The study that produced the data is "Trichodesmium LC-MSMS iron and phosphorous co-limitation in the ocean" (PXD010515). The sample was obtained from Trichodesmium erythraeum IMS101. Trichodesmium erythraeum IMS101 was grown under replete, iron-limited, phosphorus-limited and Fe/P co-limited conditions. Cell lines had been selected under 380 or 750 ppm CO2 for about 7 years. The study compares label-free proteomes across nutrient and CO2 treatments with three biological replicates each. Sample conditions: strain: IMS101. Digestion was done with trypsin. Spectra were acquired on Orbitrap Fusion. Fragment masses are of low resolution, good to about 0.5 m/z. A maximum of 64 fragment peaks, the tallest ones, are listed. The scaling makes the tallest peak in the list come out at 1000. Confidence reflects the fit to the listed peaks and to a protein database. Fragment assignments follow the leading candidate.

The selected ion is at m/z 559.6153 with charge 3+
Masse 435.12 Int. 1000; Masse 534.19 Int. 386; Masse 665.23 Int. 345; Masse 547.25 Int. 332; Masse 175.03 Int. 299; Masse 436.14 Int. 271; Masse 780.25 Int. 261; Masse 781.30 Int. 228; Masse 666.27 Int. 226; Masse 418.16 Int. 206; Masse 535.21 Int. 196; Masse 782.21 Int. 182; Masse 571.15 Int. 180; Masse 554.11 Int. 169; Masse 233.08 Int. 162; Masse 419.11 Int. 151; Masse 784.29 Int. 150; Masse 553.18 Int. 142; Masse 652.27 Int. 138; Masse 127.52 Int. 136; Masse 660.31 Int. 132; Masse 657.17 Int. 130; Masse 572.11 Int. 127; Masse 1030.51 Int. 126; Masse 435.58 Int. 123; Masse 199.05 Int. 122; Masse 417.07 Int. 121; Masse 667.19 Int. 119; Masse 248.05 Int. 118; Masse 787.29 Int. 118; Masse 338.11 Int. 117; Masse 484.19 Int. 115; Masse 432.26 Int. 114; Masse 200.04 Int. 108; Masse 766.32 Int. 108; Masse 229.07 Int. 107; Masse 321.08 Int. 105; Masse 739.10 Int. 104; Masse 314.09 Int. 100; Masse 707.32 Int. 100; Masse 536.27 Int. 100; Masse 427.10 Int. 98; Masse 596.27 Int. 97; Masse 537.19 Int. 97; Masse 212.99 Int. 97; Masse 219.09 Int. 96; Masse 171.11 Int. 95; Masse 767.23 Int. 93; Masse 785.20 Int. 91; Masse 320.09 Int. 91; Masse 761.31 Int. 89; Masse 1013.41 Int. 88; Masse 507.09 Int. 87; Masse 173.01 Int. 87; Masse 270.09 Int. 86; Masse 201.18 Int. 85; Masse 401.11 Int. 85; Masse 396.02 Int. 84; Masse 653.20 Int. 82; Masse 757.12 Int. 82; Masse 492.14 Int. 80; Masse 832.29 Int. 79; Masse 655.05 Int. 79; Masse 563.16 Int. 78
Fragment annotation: 175.03 -> y1 | 338.11 -> y2 | 435.12 -> y3 | 534.19 -> y4 | 665.23 -> y5 | 780.25 -> y6 | 199.05 -> b2 | 314.09 -> b3 | 427.10 -> b4 | 484.19 -> b5 | 571.15 -> b6 | 784.29 -> b8 | 320.09 -> y2-H2O | 321.08 -> y2-NH3 | 553.18 -> b6-H2O | 652.27 -> b7-H2O | 766.32 -> b8-H2O | 563.16 -> b11-H2O 2+ | 171.11 -> a2 | 785.20 -> b8 isotope
Likeliest peptide: TPDLGSVNLDMVPYR
Confidence: 99%
Runners-up: none in contention
Modifications: none
Chemical formula: C73H117N19O24S
Monoisotopic mass: 1675.8240 Da
Bonds covered: 12 of 14
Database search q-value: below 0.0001
Protein match: Phycobilisome linker polypeptide (Tery_3909, Q10XT2)
Species: Trichodesmium erythraeum
Observed mass: 1675.824 Da
Residues the ladder does not order: T1-P2, V7-N8